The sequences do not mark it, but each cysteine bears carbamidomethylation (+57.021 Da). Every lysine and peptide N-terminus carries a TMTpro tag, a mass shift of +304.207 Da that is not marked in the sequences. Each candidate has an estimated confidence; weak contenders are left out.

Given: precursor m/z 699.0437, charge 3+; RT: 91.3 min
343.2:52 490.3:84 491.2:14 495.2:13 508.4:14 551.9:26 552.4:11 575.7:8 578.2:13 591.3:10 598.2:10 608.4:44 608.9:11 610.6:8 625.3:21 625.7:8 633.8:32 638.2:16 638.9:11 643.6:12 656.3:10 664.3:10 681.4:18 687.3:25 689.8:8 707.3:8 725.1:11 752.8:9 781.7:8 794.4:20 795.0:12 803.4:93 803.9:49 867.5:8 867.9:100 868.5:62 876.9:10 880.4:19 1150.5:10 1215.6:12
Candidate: IAAATGAELLCETFPAR [0.90]
Modifications: only the fixed ones; Monoisotopic mass: 2094.1104 Da; Precursor mass error: -0.5 ppm; Explained intensity: 55%; From protein: Acetolactate synthase large subunit (KY5_1529, A0A291Q4Y4); Precursor neutral mass: 2094.109 Da; Order taken from the database: I1-E8, C11-E12, P15-R17
Explained peaks: 343.2 = y3, 490.3 = y4, 591.3 = y5, 880.4 = y7, 495.2 = b8^2+, 551.9 = b9^2+, 1215.6 = b10, 608.4 = b10^2+, 752.8 = b12^2+, 803.4 = b13^2+, 876.9 = b14^2+, 794.4 = b13-H2O^2+, 867.9 = b14-H2O^2+, 491.2 = y4 isotope

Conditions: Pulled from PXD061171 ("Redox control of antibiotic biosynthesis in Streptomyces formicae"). The sample analysed here came from Streptomyces formicae. Recorded for this sample: material: whole-cell biomass; medium: SFM agar; time: 5 days growth. Digestion protease: trypsin. Peptides were fragmented with CID and the spectra were recorded on Orbitrap Eclipse. The fragment scans are low resolution (about ±0.5 m/z).